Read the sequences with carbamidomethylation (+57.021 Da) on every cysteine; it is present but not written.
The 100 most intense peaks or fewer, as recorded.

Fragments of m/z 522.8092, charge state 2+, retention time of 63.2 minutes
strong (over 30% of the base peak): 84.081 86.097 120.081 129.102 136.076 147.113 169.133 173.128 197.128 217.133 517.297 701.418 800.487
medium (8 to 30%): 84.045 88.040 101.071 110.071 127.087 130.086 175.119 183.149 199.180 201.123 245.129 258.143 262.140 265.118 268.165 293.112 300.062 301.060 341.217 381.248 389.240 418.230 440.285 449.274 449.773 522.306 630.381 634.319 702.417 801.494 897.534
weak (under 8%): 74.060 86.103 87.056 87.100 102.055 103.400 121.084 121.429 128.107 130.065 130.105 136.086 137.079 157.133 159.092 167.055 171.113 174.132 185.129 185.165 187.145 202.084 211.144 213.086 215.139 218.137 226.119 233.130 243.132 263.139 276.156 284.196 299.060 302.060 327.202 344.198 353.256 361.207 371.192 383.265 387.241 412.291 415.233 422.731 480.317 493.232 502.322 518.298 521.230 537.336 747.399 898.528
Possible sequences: {"FPVAIVGVDK": "99%"}
Modifications: none; Formula: C50H81N11O13; Precursor mass error: +2.2 ppm; Explained intensity: 64%; Bond coverage: 9 of 9; Source protein: SH2 domain-containing protein (DPMN_168722, A0A9D4IXH9); Position in protein: 453-462; Organism: Dreissena polymorpha; Observed mass: 1043.604 Da; Residues the ladder does not order: none
Fragment assignments:
imm L/I 86.097
y7+ 701.418
imm F 120.081
int(PV-CO) 169.133
int(PV) 197.128
y1-H2O+ 129.102
y8+ 800.487
imm K-NH3 84.081
a2+ 217.133
y5+ 517.297
y1+ 147.113
y9++ 449.274
y4+ 418.230
b2+ 245.129
int(PVA) 268.165
y1-NH3+ 130.086
y6+ 630.381
y2+ 262.140
y8+ iso1 801.494
y7+ iso1 702.417
imm D 88.040
y9++ iso1 449.773
y9+ 897.534
int(AIVG) 341.217
int(PVAI) 381.248
int(VAI) 284.196
int(AI) 185.129
b4+ 415.233
int(VGVD) 371.192
y3+ 361.207
b3+ 344.198
imm L/I iso1 87.100
a2+ iso1 218.137
y1-H2O+ iso1 130.105
imm F iso1 121.084
int(VA) 171.113
int(VAIV) 383.265
int(PVAIV) 480.317
int(PVAIVG) 537.336
int(AI-CO) 157.133
y5+ iso1 518.298
a4+ 387.241

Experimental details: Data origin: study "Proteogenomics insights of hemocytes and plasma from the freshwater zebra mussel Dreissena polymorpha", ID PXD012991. The sample originates from Dreissena polymorpha. Digestion protease: trypsin. Measured on Q Exactive.